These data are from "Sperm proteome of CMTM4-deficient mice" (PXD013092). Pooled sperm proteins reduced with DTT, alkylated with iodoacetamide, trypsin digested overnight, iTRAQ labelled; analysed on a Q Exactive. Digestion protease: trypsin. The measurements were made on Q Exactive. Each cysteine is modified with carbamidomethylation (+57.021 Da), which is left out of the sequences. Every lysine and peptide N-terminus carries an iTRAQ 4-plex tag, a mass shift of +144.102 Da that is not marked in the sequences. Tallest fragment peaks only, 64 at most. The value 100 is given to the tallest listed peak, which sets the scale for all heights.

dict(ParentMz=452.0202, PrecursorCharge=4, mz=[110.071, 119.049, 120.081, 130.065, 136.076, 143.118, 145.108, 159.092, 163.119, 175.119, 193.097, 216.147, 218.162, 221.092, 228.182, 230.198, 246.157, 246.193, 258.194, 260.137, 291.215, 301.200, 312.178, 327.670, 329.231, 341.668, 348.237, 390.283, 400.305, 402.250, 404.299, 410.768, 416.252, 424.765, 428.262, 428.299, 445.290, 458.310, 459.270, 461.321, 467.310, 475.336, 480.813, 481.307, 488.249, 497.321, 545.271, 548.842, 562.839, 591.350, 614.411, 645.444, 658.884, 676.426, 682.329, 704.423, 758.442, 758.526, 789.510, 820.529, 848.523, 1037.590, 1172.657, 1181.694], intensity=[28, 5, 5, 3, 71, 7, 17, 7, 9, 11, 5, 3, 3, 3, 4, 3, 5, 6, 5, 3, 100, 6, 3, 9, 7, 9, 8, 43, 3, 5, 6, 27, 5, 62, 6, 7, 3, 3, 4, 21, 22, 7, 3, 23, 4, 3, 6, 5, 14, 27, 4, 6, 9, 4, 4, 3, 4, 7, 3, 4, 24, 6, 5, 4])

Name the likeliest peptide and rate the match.
TLVRPHIYGYAVK
Estimated probability: 99%
Close rivals: -

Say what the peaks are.
291.215: y1 | 390.283: y2 | 461.321: y3 | 246.157: b1 | 458.310: b3 | 614.411: b4 | 848.523: b6 | 424.765: b6++ | 481.307: b7++ | 562.839: b8++ | 1181.694: b9 | 591.350: b9++ | 416.252: b6-NH3++ | 218.162: a1 | 820.529: a6 | 193.097: int. YG-CO | 221.092: int. YG | 110.071: Imm-H | 136.076: Imm-Y | 145.108: tag ion

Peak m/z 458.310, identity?
m/z 458.310: b3, the first 3 residues (TLV), charge 1+.

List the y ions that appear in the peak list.
y1, y2 and y3.

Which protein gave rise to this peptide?
Thiol methyltransferase 1A2 (Tmt1a2, Q76I24), residues 232 to 244 (shared; other genes: 2).

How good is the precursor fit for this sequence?
The calculated m/z is 452.0224, so the error is -4.8 ppm.